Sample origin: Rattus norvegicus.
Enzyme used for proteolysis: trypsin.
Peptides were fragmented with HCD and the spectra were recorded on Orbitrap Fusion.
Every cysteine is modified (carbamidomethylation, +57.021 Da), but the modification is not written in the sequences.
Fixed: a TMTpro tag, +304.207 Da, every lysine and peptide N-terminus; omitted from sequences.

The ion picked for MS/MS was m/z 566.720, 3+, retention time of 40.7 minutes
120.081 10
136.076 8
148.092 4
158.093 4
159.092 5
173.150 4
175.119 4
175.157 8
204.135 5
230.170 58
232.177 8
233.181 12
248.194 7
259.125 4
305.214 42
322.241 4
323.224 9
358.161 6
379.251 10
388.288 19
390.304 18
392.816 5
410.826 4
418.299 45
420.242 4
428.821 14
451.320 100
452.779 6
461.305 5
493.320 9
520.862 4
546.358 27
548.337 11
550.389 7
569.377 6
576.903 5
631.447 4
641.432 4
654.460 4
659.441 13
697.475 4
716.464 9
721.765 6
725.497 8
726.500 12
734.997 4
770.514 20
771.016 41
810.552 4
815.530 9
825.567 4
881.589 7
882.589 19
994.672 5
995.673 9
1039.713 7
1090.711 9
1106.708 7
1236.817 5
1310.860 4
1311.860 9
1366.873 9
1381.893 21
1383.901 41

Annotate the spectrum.
451.320	y1
418.299	b1
305.214	intact tag
546.358	b2
390.304	a1
659.441	b3
716.464	b4
815.530	b5
1039.713	y4
576.903	y5²⁺
631.447	a3
641.432	b3-H2O

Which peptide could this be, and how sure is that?
LQIGVKK 99%

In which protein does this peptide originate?
peptidylprolyl isomerase (Fkbp2, D3ZZR9), residues 91 to 97 (not unique: other genes encoding it, 1).

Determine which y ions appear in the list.
y1, y4 and y5.

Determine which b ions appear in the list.
b1, b2, b3, b4 and b5.

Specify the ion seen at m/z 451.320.
Assignment for m/z 451.320: y1, i.e. the last residue (K), charge 1+.